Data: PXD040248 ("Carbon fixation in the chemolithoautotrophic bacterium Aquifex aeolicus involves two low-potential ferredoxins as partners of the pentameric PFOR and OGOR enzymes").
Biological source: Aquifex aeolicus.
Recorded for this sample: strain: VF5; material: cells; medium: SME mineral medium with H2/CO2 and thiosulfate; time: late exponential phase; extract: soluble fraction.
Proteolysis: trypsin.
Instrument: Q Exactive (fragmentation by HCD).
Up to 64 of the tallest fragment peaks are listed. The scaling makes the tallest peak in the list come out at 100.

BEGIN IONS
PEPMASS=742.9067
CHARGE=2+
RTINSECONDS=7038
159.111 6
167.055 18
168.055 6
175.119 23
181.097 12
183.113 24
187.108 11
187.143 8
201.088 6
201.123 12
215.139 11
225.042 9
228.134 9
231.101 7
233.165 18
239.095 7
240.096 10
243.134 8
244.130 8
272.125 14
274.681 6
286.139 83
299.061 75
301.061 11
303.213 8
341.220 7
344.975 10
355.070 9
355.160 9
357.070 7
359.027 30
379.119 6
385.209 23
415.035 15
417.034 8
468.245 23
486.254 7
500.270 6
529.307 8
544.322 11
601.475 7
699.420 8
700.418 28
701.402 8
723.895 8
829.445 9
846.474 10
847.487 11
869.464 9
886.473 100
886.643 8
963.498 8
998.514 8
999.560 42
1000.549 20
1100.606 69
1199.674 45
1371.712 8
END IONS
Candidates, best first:
1) ID(+57.02)VTLGEGVANALR [65%]
2) ID(+57.02)VTLGEGVANAIR [15%]
3) (+57.02)-IDVTLGEGVANAIR [10%]
Measured neutral mass: 1483.799 Da
Annotation, assuming the first:
m/z 886.47: y9
m/z 286.14: b2
m/z 1100.61: y11
m/z 1199.67: y12
m/z 999.56: y10
m/z 700.42: y7
m/z 183.11: internal-VT-H2O
m/z 468.25: b4-H2O
m/z 385.21: b3
m/z 175.12: y1
m/z 272.13: internal-D(+57.02)V
m/z 201.12: internal-VT
m/z 215.14: internal-TL
m/z 544.32: y5
m/z 228.13: internal-GVA
m/z 829.45: y8
m/z 244.13: internal-D(+57.02)V-CO
m/z 1371.71: y13
m/z 187.14: internal-TL-CO
m/z 486.25: b4